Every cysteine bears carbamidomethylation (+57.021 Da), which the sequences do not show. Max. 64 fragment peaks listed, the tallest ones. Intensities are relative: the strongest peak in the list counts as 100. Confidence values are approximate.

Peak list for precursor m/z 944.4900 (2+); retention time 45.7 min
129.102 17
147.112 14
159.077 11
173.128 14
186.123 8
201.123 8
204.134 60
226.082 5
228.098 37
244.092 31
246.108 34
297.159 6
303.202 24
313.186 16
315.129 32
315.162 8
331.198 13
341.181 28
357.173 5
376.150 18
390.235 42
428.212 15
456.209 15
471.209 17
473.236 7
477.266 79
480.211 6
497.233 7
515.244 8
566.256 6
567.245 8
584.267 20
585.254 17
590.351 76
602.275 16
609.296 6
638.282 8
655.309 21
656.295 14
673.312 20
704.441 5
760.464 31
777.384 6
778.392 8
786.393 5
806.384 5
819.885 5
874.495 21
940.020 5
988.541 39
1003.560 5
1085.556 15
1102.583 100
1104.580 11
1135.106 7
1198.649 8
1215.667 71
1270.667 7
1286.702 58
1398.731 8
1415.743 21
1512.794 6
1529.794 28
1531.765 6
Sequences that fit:
- SASINEALNNNGILSSVGK	99%
PTMs: none; Bonds covered: 16 of 18
What each peak is:
129.102 → y1-H2O
147.112 → y1
159.077 → b2
173.128 → int. SI-CO
186.123 → y2-H2O
201.123 → int. SI
204.134 → y2
226.082 → int. NE-H2O
228.098 → b3-H2O
244.092 → int. NE
246.108 → b3
303.202 → y3
315.129 → int. NEA
341.181 → b4-H2O
357.173 → int. INE
390.235 → y4
428.212 → int. INEA
456.209 → b5-NH3
473.236 → b5
477.266 → y5
584.267 → b6-H2O
585.254 → b6-NH3
590.351 → y6
602.275 → b6
655.309 → b7-H2O
656.295 → b7-NH3
673.312 → b7
760.464 → y8
786.393 → b8
874.495 → y9
988.541 → y10
1085.556 → y11-NH3
1102.583 → y11
1198.649 → y12-NH3
1215.667 → y12
1286.702 → y13
1398.731 → y14-NH3
1415.743 → y14
1529.794 → y15

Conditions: Sample organism: Homo sapiens. Precursor fragmentation: HCD.